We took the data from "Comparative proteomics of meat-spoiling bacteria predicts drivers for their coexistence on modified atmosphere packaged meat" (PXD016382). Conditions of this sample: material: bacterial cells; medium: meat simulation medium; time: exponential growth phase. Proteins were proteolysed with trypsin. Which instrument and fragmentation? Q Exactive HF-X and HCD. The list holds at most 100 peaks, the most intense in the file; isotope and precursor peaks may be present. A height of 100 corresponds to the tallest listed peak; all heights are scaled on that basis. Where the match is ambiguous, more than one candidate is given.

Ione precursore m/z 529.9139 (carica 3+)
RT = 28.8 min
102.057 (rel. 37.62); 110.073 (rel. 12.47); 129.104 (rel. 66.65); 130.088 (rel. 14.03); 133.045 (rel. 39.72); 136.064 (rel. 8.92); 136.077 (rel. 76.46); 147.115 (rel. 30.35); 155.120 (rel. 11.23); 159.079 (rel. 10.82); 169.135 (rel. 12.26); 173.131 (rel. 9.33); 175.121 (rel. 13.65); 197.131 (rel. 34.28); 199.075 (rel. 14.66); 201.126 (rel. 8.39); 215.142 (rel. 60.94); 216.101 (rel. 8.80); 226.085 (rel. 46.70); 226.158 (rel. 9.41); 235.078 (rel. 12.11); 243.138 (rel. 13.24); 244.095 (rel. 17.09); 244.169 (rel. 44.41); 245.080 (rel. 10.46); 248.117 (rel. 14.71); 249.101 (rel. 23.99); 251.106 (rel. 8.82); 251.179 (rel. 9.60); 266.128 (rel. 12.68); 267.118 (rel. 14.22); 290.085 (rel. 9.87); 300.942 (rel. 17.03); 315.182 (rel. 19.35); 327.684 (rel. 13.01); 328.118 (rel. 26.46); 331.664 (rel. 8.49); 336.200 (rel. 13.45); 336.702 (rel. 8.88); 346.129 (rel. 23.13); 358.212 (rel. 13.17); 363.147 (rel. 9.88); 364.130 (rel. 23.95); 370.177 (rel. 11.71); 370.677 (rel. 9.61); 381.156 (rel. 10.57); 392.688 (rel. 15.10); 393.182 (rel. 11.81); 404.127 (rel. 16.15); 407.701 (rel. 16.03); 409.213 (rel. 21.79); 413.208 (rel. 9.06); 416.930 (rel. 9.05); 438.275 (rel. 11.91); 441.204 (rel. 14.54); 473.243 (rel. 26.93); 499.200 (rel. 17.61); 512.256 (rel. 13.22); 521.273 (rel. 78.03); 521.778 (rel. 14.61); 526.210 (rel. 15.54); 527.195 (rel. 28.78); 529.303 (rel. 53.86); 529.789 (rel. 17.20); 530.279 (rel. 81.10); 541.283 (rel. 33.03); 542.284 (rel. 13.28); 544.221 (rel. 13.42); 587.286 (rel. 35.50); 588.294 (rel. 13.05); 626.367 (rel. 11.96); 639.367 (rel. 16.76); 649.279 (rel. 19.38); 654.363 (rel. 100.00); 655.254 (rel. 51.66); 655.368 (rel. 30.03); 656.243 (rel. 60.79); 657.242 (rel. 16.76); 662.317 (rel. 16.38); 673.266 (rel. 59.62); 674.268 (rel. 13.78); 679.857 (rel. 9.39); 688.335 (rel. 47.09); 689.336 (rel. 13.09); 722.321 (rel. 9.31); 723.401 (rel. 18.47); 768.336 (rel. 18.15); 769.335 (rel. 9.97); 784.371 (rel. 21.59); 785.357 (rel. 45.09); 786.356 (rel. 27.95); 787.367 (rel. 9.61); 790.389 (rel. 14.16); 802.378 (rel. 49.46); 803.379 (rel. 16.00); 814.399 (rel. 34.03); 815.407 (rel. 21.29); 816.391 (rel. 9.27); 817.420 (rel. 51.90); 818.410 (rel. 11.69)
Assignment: QHDYEINTNDNPK
Assignment confidence: 0.99
PTMs: none
Calculated monoisotopic mass: 1586.6961 Da
Error: +14.9 ppm
Intensity explained: 44%
Protein match: D-3-phosphoglycerate dehydrogenase (KII88_03670, A0AB35FYQ2)
Protein's organism: Leuconostoc gelidum
Neutral mass: 1586.720 Da
Order not fixed by the main ion series: Q1-H2
Ions assigned: 147.115 is y1, 244.169 is y2, 358.212 is y3, 473.243 is y4, 587.286 is y5, 688.335 is y6, 802.378 is y7, 266.128 is b2, 381.156 is b3, 544.221 is b4, 673.266 is b5, 129.104 is y1-H2O, 130.088 is y1-NH3, 226.158 is y2-H2O, 784.371 is y7-H2O, 785.357 is y7-NH3, 392.688 is y7-H2O++, 393.182 is y7-NH3++, 248.117 is b2-H2O, 249.101 is b2-NH3, 363.147 is b3-H2O, 364.130 is b3-NH3, 526.210 is b4-H2O, 527.195 is b4-NH3, 655.254 is b5-H2O, 656.243 is b5-NH3, 768.336 is b6-H2O, 102.057 is immonium E, 110.073 is immonium H, 136.077 is immonium Y, 588.294 is y5 isotope, 657.242 is b5-NH3 isotope, 674.268 is b5 isotope, 689.336 is y6 isotope, 769.335 is b6-H2O isotope, 786.356 is y7-NH3 isotope, 787.367 is y7-NH3 2nd isotope, 803.379 is y7 isotope